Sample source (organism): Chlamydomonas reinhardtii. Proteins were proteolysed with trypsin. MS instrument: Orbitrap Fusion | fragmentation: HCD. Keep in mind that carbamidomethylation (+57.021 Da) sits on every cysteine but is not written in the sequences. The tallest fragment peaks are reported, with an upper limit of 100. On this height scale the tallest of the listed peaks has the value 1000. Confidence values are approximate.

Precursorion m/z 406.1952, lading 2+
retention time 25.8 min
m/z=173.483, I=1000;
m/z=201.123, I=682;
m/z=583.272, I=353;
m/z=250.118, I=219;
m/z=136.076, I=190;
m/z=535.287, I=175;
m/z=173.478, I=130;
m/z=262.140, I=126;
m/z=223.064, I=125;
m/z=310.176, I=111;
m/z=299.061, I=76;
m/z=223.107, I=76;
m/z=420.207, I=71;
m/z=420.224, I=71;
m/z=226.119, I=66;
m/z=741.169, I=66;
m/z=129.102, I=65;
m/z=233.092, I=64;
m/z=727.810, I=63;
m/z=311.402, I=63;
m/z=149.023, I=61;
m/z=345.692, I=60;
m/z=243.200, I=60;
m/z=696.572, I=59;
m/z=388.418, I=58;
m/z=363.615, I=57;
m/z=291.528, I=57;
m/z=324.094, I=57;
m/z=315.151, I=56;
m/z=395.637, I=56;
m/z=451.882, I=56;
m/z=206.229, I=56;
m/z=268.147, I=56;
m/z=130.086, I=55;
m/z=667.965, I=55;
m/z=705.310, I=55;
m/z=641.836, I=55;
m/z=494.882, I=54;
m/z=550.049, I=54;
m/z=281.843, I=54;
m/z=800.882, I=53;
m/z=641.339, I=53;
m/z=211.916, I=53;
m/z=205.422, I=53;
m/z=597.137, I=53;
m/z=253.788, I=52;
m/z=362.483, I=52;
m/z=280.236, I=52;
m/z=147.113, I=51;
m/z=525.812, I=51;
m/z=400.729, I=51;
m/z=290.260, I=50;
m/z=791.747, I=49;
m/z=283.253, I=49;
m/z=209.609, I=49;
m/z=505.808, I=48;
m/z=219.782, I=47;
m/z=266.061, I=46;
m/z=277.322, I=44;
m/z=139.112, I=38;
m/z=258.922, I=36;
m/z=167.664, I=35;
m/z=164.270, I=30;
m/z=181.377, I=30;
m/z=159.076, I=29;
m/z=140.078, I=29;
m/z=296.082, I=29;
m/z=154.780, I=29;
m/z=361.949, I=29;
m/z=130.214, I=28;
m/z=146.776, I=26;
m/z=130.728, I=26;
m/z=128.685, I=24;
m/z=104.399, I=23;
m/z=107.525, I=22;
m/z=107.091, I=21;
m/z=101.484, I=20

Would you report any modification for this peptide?
No, nothing to report.

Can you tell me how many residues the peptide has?
Number of residues: 7.

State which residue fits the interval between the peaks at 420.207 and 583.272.
Between the peaks lies a gap of 163.065, matching tyrosine (Y), for which the residue mass is 163.063.

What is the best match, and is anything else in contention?
DIYSADK [good, 95%]

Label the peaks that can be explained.
201.12 a2, 583.27 y5, 136.08 imm(Y), 262.14 y2, 420.21 y4, 129.10 y1-18, 130.09 y1-17, 147.11 y1

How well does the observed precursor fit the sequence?
The calculated m/z is 406.1953, so the error is -0.1 ppm.

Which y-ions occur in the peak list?
y1, y2, y4 and y5.

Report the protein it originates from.
C-terminal processing peptidase (CHLRE_10g420550v5, A0A2K3D954), residues 385 to 391.